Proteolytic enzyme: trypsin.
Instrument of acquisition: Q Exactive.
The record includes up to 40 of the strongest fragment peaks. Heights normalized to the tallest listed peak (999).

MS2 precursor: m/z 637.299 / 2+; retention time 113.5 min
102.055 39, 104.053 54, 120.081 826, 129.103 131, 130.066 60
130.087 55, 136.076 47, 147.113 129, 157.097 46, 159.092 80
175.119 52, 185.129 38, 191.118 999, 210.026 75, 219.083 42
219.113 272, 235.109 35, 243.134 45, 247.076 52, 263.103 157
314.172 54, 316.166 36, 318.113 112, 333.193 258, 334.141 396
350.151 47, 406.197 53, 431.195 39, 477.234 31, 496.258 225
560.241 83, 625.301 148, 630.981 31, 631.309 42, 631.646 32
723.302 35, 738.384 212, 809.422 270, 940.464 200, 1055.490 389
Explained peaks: 147.113 y1; 333.193 y2; 496.258 y3; 625.301 y4; 738.384 y5; 809.422 y6; 940.464 y7; 1055.490 y8; 219.113 b2; 334.141 b3; 129.103 y1-H2O; 130.087 y1-NH3; 316.166 y2-NH3; 191.118 a2; 185.129 internal AL; 219.083 internal DM-CO; 235.109 internal FD-CO; 243.134 internal LE; 247.076 internal DM; 263.103 internal FD; 314.172 internal ALE; 318.113 internal DMA; 350.151 internal YW; 406.197 internal LEY; 431.195 internal DMAL; 477.234 internal ALEY; 102.055 imm E; 104.053 imm M; 120.081 imm F; 136.076 imm Y; 159.092 imm W
Best match: AFDMALEYWK [99%]
Modifications: none
Elemental formula: C61H84N12O16S
Intensity explained: 92%
Bonds covered: 8 of 9
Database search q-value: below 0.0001
Observed mass: 1272.583 Da
Order taken from the database: A1-F2